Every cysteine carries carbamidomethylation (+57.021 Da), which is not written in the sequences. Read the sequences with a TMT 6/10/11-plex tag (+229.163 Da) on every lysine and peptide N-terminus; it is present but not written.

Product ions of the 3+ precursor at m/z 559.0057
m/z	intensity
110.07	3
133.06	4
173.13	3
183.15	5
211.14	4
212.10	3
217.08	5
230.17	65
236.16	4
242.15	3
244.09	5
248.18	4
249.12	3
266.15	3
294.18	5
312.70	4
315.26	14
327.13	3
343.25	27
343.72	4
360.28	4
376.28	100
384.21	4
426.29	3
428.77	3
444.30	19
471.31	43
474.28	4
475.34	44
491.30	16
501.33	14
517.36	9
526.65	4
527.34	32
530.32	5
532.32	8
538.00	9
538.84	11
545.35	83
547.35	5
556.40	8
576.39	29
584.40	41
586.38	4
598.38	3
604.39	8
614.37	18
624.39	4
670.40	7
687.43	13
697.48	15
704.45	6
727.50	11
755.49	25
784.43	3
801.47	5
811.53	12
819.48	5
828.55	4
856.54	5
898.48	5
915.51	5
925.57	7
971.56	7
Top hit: ITTPLTDQTVK (0.99)
Mods: only the fixed ones; Elemental formula: C69[13C]8H133N15[15N]2O23; Calculated mass: 1673.9969 Da; Explained intensity: 63%; Bond coverage: 9 of 10; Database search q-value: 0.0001; From protein: Myosin-binding protein C, slow-type (Mybpc1, A0A571BEN1); Organism: Mus musculus; Precursor neutral mass: 1673.995 Da; Order not shown by the fragments: P4-L5
Peak assignments: 183.15 = int. PL-CO | 211.14 = int. PL | 217.08 = int. TD | 230.17 = intact tag | 244.09 = int. DQ | 315.26 = a_1 | 343.25 = b_1 | 343.72 = y_4-H2O++ | 376.28 = y_1 | 426.29 = b_2-H2O | 444.30 = b_2 | 475.34 = y_2 | 517.36 = a_3 | 527.34 = b_3-H2O | 545.35 = b_3 | 576.39 = y_3 | 624.39 = b_4-H2O | 687.43 = y_4-NH3 | 704.45 = y_4 | 727.50 = a_5 | 755.49 = b_5 | 801.47 = y_5-H2O | 819.48 = y_5 | 828.55 = a_6 | 856.54 = b_6 | 971.56 = b_7

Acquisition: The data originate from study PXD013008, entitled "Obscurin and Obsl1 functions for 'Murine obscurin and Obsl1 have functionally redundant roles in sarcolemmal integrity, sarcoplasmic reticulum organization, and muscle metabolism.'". The sample was taken from Mus musculus. Experimental condition: run type: fraction series; material: soleus muscle. Digestion of the proteins employed trypsin. These are HCD spectra acquired on LTQ Orbitrap Elite.